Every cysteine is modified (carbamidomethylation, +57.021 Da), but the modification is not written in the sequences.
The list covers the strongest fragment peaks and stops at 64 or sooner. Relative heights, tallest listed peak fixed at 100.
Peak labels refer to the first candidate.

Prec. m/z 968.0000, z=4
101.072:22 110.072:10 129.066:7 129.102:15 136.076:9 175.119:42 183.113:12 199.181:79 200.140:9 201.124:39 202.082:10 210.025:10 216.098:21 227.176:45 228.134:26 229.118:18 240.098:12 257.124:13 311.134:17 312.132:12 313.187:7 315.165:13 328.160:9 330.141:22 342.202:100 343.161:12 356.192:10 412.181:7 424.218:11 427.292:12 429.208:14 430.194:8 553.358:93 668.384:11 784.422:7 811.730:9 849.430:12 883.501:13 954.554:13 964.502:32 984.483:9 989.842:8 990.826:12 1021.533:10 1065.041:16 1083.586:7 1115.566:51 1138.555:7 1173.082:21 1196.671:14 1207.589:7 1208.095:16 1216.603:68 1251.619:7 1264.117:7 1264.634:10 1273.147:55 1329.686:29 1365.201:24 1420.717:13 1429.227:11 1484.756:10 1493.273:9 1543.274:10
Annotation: 175.12 (y1), 553.36 (y4), 668.38 (y5), 954.55 (y8), 1083.59 (y9), 1196.67 (y10), 964.50 (y16++), 1021.53 (y17++), 1065.04 (y18++), 1115.57 (y19++), 1173.08 (y20++), 1216.60 (y21++), 1273.15 (y22++), 1329.69 (y23++), 1365.20 (y24++), 1429.23 (y25++), 227.18 (b2), 342.20 (b3), 784.42 (b7), 883.50 (b8), 200.14 (y3-NH3++), 1207.59 (y21-H2O++), 1208.10 (y21-NH3++), 1264.12 (y22-H2O++), 1264.63 (y22-NH3++), 1420.72 (y25-NH3++), 1484.76 (b27-NH3++), 199.18 (a2), 183.11 (int. LS-H2O), 201.12 (int. LS), 202.08 (int. NS), 216.10 (int. SQ), 228.13 (int. IN), 229.12 (int. LD), 257.12 (int. QQ), 312.13 (int. NSQ-H2O), 313.19 (int. QAL), 315.17 (int. INS), 328.16 (int. QQA), 330.14 (int. NSQ), 343.16 (int. DIN), 356.19 (int. QVQ), 429.21 (int. NSQV), 430.19 (int. DINS), 101.07 (immonium Q), 110.07 (immonium H), 136.08 (immonium Y)
Possible peptides:
- ILDINSQVQQALLSDTSNPAYREDIEASKDHLKR via the M+1 peak, likely
- ILDINSQVQ[Deamidated]QALLSDTSNPAYREDIEASKDHLKR, unlikely
Either deamidation, or the instrument picked a heavier isotope.

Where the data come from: Sample from Homo sapiens. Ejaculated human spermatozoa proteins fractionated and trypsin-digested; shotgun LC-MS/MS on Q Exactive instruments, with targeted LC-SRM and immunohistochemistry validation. Conditions of this sample: material: ejaculated spermatozoa. The sample was digested using trypsin. How were the ions fragmented? By HCD.